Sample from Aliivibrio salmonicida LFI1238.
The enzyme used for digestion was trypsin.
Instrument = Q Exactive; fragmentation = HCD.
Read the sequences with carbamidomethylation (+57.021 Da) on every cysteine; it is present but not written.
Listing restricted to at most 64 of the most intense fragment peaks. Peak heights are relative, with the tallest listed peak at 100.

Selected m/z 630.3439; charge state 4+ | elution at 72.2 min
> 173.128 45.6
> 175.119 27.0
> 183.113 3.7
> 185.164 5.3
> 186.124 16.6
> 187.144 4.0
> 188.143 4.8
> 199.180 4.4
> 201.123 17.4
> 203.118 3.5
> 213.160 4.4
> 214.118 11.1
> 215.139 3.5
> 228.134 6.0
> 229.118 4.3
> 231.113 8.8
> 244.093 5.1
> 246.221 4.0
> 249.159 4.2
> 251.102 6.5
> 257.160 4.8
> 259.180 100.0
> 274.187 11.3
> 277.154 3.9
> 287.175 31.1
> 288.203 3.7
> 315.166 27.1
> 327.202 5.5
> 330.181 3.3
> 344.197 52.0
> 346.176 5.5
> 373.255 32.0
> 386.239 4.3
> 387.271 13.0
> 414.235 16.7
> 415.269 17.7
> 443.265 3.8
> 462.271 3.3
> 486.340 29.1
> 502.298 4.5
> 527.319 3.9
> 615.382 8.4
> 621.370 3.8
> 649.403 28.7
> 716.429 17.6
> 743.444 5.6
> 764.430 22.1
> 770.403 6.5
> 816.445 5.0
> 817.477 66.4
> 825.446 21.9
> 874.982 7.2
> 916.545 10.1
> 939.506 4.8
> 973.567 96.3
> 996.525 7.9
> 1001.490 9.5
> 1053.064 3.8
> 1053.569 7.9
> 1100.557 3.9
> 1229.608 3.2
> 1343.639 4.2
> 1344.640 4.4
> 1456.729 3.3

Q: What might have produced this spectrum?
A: SINVINEVASRLEESLDYLVVR
Certainty: secure
Next best: none

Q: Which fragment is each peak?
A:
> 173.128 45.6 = a2
> 175.119 27.0 = y1
> 183.113 3.7 = b2-H2O
> 185.164 5.3 = ?
> 186.124 16.6 = ?
> 187.144 4.0 = ?
> 188.143 4.8 = ?
> 199.180 4.4 = ?
> 201.123 17.4 = b2
> 203.118 3.5 = ?
> 213.160 4.4 = ?
> 214.118 11.1 = ?
> 215.139 3.5 = ?
> 228.134 6.0 = ?
> 229.118 4.3 = ?
> 231.113 8.8 = ?
> 244.093 5.1 = ?
> 246.221 4.0 = ?
> 249.159 4.2 = ?
> 251.102 6.5 = ?
> 257.160 4.8 = y2-NH3
> 259.180 100.0 = ?
> 274.187 11.3 = y2
> 277.154 3.9 = ?
> 287.175 31.1 = a3
> 288.203 3.7 = ?
> 315.166 27.1 = b3
> 327.202 5.5 = int(INV)
> 330.181 3.3 = ?
> 344.197 52.0 = ?
> 346.176 5.5 = ?
> 373.255 32.0 = y3
> 386.239 4.3 = a4
> 387.271 13.0 = ?
> 414.235 16.7 = b4
> 415.269 17.7 = ?
> 443.265 3.8 = ?
> 462.271 3.3 = ?
> 486.340 29.1 = y4
> 502.298 4.5 = ?
> 527.319 3.9 = b5
> 615.382 8.4 = ?
> 621.370 3.8 = ?
> 649.403 28.7 = y5
> 716.429 17.6 = ?
> 743.444 5.6 = ?
> 764.430 22.1 = y6
> 770.403 6.5 = b7
> 816.445 5.0 = y14-H2O++
> 817.477 66.4 = ?
> 825.446 21.9 = y14++
> 874.982 7.2 = y15++
> 916.545 10.1 = ?
> 939.506 4.8 = y16++
> 973.567 96.3 = ?
> 996.525 7.9 = y17++
> 1001.490 9.5 = ?
> 1053.064 3.8 = y18++
> 1053.569 7.9 = y18++ M+1
> 1100.557 3.9 = ?
> 1229.608 3.2 = ?
> 1343.639 4.2 = ?
> 1344.640 4.4 = ?
> 1456.729 3.3 = ?

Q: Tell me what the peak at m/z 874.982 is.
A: At m/z 874.982 the ion is y15++, which denotes the last 15 residues (VASRLEESLDYLVVR), charge 2+.

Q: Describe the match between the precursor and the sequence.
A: Calculation gives m/z 630.3432, hence an error of +1.0 ppm.

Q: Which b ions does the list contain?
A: b2, b3, b4, b5 and b7.